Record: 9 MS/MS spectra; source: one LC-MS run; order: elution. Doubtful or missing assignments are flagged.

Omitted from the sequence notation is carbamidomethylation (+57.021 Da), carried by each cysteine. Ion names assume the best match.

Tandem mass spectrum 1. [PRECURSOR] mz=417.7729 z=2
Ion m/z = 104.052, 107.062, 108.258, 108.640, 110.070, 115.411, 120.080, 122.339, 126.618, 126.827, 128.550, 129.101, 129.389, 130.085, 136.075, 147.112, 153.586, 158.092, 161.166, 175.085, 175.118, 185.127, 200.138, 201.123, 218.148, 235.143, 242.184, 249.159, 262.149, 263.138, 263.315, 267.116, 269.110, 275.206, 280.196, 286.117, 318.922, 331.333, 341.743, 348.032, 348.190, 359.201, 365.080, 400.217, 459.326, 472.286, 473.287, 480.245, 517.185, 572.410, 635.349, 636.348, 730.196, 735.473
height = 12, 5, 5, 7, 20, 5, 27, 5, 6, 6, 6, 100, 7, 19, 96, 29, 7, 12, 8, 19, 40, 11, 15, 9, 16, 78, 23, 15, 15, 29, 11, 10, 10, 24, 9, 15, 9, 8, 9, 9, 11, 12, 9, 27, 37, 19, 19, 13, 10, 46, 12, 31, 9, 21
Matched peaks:
- y1 +K, 147.11
- y2 +K, 275.21
- y4 +AL, 459.33
- y5 +I, 572.41
- y6 +Y, 735.47
- b2 +VY, 263.14
- y1-H2O, 129.10
- y1-NH3, 130.09
- a2, 235.14
- internal YIA, 348.19
- Imm-Y, 136.08
First choice: VYIALKK, probability 0.98
Mods: none
Mass error: -7.5 ppm
Matched intensity: 47%
Stretches of unproven order: A4-L5

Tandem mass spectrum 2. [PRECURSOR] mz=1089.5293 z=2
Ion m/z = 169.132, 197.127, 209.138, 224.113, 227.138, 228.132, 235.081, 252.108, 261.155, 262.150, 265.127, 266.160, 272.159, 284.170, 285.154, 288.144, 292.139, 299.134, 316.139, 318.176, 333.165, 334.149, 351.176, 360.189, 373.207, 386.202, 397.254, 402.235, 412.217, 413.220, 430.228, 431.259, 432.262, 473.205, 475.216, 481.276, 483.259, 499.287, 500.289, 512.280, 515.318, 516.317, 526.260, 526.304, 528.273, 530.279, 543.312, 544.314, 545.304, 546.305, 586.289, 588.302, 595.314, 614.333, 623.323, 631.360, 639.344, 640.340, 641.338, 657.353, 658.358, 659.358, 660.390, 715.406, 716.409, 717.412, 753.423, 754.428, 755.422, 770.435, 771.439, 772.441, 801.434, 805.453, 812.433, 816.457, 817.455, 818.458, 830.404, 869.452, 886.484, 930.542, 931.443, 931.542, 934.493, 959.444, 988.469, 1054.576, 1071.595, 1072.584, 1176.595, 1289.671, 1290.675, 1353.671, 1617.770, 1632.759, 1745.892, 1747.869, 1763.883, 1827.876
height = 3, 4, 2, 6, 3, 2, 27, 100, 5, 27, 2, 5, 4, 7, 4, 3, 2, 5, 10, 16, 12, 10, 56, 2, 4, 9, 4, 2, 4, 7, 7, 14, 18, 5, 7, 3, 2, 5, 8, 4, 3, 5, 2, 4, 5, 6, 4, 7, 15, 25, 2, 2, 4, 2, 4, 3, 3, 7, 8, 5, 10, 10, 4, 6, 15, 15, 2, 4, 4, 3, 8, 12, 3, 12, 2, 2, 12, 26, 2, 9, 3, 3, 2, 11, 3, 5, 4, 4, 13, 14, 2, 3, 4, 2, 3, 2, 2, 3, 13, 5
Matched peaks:
- y2 +HK, 284.17
- y3 +I, 397.25
- y4 +D, 512.28
- y7 +PLM(+15.99), 869.45
- y11, 1353.67
- y15, 1827.88
- b2 +NH, 252.11
- b3 +V, 351.18
- y2-H2O, 266.16
- y5-CH4SO, 595.31
- y7-CH4SO, 805.45
- y8-CH4SO, 934.49
- y10-CH4SO, 1176.60
- y11-CH4SO, 1289.67
- y15-CH4SO, 1763.88
- b2-NH3, 235.08
- b3-H2O, 333.17
- b3-NH3, 334.15
- a2, 224.11
- internal PVY, 360.19
- internal PLM(+15.99)D, 473.21
- internal PVYD, 475.22
- internal PLM(+15.99)DI, 586.29
- internal PVYDL, 588.30
- y11-CH4SO isotope, 1290.68
First choice: NHVPVYDLNQEPLM(+15.99)DIHK, probability 0.90
Mods: oxidation on M14
Mass error: -6.2 ppm
Matched intensity: 38%
Stretches of unproven order: N1-H2, P4-D7, L8-E11, P12-M14, H17-K18

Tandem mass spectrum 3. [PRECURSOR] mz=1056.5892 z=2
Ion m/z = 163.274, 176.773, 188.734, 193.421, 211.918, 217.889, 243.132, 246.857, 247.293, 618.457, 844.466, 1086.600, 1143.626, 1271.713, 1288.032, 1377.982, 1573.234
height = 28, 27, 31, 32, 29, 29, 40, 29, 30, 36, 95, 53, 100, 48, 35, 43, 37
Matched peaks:
- y7, 844.47
- y9 +NK, 1086.60
- y10 +G, 1143.63
- y11 +K, 1271.71
- internal IE, 243.13
First choice: GIIESVELKGNKPQIIMSR, probability 0.60

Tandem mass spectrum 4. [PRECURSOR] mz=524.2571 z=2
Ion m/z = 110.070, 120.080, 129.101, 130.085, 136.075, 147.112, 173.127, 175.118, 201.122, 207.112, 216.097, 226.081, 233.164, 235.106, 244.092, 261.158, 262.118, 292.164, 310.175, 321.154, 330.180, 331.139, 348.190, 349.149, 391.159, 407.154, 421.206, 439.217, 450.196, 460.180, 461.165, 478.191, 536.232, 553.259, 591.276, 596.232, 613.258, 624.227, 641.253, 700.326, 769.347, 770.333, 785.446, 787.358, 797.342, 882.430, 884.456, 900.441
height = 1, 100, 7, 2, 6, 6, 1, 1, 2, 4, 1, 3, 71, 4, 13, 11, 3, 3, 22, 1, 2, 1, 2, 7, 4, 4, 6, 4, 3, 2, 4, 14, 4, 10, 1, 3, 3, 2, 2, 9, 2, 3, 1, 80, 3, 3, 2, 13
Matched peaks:
- y1 +K, 147.11
- y2 +Y, 310.18
- y3 +E, 439.22
- y4 +N, 553.26
- y5 +F, 700.33
- y6 +S, 787.36
- y7 +L, 900.44
- b2 +FL, 261.16
- b3 +S, 348.19
- y1-H2O, 129.10
- y1-NH3, 130.09
- y2-H2O, 292.16
- y3-H2O, 421.21
- y4-NH3, 536.23
- y6-H2O, 769.35
- y6-NH3, 770.33
- y7-H2O, 882.43
- b3-H2O, 330.18
- a2, 233.16
- internal LS-CO, 173.13
- internal LS, 201.12
- internal SF-CO, 207.11
- internal NE-CO, 216.10
- internal NE-H2O, 226.08
- internal SF, 235.11
- internal NE, 244.09
- internal FN, 262.12
- internal SFN-H2O, 331.14
- internal SFN, 349.15
- internal FNE, 391.16
- internal NEY, 407.15
- internal SFNE, 478.19
- Imm-F, 120.08
- Imm-Y, 136.08
First choice: FLSFNEYK, probability 0.99
Mods: none
Mass error: -7.3 ppm
Matched intensity: 93%
Stretches of unproven order: none

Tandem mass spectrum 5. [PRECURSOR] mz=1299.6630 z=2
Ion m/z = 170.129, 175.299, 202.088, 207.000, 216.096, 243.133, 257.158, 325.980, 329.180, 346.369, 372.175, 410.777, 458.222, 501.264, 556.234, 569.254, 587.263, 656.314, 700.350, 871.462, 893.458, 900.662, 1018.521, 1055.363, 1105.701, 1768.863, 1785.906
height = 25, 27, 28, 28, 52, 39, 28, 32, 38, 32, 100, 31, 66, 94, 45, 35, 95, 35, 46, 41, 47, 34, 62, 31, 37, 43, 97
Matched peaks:
- y4, 501.26
- y7 +NQK, 871.46
- y8 +F, 1018.52
- y15, 1785.91
- y15^2+, 893.46
- b2 +NT, 216.10
- b3 +L, 329.18
- b4 +E, 458.22
- b5 +E, 587.26
- b6 +I, 700.35
- y2-H2O, 257.16
- y15-NH3, 1768.86
- b5-H2O, 569.25
- internal LE, 243.13
- internal LEE, 372.18
- internal PNNTE, 556.23
First choice: NTLEEILPNNTELVFNQKPEQK, probability 0.90
Mods: none
Mass error: -8.6 ppm
Matched intensity: 73%
Stretches of unproven order: N1-T2, P8-V14, N16-K18, P19-K22

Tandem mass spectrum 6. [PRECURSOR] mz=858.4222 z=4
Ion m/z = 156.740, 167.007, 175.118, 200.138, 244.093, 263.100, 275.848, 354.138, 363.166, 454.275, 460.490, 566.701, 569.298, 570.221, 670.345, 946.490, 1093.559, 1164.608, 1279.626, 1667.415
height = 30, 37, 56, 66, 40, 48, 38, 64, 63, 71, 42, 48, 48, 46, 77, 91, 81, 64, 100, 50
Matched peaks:
- y4, 454.28
- y5 +D, 569.30
- y6 +T, 670.35
- y8 +YI, 946.49
- y9 +F, 1093.56
- y10 +A, 1164.61
- y11 +D, 1279.63
- y2-H2O, 200.14
- internal DQ, 244.09
- internal DF, 263.10
- internal TDH, 354.14
- internal QSF, 363.17
First choice: LKDFVTM(+15.99)IQSFQVIDQNQDAFYITDHVAK, probability 0.90
Mods: oxidation on M7
Mass error: -9.3 ppm
Matched intensity: 70%
Stretches of unproven order: L1-Q18, Y22-I23, H26-K29

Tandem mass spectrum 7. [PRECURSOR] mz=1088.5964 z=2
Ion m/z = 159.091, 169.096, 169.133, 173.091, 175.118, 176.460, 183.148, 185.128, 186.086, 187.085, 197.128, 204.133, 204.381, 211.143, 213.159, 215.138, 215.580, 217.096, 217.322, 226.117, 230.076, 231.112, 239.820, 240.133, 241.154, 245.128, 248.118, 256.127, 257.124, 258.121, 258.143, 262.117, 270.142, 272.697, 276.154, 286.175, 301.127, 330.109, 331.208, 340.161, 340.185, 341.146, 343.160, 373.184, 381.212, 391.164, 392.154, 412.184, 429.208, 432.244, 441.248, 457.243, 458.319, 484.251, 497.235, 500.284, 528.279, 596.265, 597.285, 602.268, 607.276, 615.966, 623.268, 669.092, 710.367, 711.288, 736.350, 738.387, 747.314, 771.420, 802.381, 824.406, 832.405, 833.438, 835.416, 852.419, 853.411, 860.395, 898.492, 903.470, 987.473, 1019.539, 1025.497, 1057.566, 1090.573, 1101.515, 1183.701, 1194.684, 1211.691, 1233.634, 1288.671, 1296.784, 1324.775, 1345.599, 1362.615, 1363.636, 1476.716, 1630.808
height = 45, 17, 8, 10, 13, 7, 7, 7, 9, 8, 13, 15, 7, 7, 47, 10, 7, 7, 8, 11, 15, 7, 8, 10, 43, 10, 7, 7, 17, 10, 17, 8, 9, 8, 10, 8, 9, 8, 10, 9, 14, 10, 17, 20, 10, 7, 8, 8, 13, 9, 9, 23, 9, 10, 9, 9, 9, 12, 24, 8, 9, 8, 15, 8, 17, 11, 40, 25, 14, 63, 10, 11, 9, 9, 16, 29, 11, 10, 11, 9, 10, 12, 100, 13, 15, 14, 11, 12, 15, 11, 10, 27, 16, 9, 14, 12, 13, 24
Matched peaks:
- y2 +GK, 204.13
- y7, 852.42
- b4, 528.28
- b8, 898.49
- b11 +IVT, 1211.69
- b12 +I, 1324.78
- a11, 1183.70
- a12, 1296.78
First choice: EREILTVGIVTIPFQFEGK, probability 0.85
Mods: none
Mass error: -7.2 ppm
Matched intensity: 10%
Stretches of unproven order: E1-I4, L5-G8, I9-T11, P13-E17, G18-K19
Likely co-fragmented peptide: VSAWNAAINFNYNLTDSFK [z=2] - b3 258.14, y3 381.21, y5 597.29, y6 710.37, y7 824.41, y8 987.47, y9 1101.52, y11 1362.62

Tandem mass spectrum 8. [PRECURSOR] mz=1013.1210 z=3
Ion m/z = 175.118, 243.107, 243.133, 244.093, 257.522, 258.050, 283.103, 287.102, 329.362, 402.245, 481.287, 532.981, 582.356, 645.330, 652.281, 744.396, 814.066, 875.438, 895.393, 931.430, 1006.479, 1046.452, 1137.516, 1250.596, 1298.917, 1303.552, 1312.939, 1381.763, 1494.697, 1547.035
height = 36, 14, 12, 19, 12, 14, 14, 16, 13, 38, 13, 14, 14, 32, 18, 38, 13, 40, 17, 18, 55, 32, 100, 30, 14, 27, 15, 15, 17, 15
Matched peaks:
- y1 +R, 175.12
- y3 +NL, 402.25
- y5 +QD, 645.33
- y6 +V, 744.40
- y7 +M, 875.44
- y8 +M, 1006.48
- y9 +M, 1137.52
- y10 +L, 1250.60
- b8, 931.43
- b9 +D, 1046.45
- b11 +QE, 1303.55
- b11^2+, 652.28
- internal GNA, 243.11
- internal EL, 243.13
- internal DQ, 244.09
First choice: FPGHTDYLDQELEGNALMMMVQDNLR, probability 0.90
Mods: none
Mass error: -12.1 ppm
Matched intensity: 70%
Stretches of unproven order: F1-L8, Q10-E11, L12-A16, Q22-D23, N24-L25

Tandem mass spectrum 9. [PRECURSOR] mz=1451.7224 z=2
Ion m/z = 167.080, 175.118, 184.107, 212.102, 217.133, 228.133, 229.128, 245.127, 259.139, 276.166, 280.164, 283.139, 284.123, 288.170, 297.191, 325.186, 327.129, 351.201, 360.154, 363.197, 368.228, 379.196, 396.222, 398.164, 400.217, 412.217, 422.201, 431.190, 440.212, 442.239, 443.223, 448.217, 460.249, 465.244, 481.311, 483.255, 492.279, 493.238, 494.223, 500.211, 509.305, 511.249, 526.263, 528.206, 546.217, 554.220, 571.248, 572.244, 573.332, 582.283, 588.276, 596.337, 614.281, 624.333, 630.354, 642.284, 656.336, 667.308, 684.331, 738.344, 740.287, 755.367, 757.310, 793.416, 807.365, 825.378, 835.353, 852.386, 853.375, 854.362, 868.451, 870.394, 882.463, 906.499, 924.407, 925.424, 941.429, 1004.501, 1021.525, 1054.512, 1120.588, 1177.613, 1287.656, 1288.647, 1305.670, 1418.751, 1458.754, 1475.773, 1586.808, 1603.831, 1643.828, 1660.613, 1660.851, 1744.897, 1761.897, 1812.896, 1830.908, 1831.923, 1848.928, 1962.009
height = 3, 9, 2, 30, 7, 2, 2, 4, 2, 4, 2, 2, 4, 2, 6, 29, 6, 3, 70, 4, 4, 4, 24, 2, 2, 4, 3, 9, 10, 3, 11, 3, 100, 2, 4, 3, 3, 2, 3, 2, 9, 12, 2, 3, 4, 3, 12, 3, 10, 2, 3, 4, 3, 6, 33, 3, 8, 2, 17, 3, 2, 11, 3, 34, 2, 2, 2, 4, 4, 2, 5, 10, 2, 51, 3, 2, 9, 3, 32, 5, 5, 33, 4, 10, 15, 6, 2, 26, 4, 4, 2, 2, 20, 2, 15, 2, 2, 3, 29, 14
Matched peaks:
- y1 +R, 175.12
- y2 +T, 276.17
- y3 +S, 363.20
- y4 +P, 460.25
- y5 +L, 573.33
- y6 +G, 630.35
- y7 +Y, 793.42
- y8 +I, 906.50
- y9 +D, 1021.53
- y10 +V, 1120.59
- y11 +G, 1177.61
- y12 +Q, 1305.67
- y13 +L, 1418.75
- y14 +G, 1475.77
- y15 +Q, 1603.83
- y16 +G, 1660.85
- y17 +T, 1761.90
- y18 +S, 1848.93
- y19 +L, 1962.01
- b3 +DAP, 284.12
- b4 +F, 431.19
- b5 +D, 546.22
- b7 +PN, 757.31
- b8 +I, 870.39
- b9 +A, 941.43
- b10 +L, 1054.51
- y2-NH3, 259.14
- y4-H2O, 442.24
- y4-NH3, 443.22
- y9-NH3, 1004.50
- y12-H2O, 1287.66
- y12-NH3, 1288.65
- y14-NH3, 1458.75
- y15-NH3, 1586.81
- y16-NH3, 1643.83
- y18-H2O, 1830.91
- y18-NH3, 1831.92
- b5-H2O, 528.21
- b7-NH3, 740.29
- b8-H2O, 852.39
- b8-NH3, 853.38
- b9-NH3, 924.41
- internal PN-CO, 184.11
- internal PN, 212.10
- internal PF-CO, 217.13
- internal NI, 228.13
- internal PF, 245.13
- internal PNI, 325.19
- internal DPN, 327.13
- internal PFD, 360.15
- internal PNIA, 396.22
- internal DPNI, 440.21
- internal PNIAL, 509.31
- internal PFDPN, 571.25
- internal PNIALS, 596.34
- internal PFDPNI, 684.33
First choice: DAPFDPNIALSTGQGLQGVDIYGLPSTR, probability 0.99
Mods: none
Mass error: -7.1 ppm
Matched intensity: 85%
Stretches of unproven order: D1-P3, P6-N7

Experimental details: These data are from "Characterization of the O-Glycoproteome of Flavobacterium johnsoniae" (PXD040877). Organism(s): Flavobacterium johnsoniae UW101. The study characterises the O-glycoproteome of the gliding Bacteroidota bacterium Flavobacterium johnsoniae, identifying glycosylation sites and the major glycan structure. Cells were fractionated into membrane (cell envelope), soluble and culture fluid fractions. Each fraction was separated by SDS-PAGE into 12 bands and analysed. The sample: strain: UW101; material: soluble fraction; extract: SDS-PAGE gel bands, trypsin digest. The digesting enzyme was trypsin. Acquisition instrument: Orbitrap Fusion Lumos.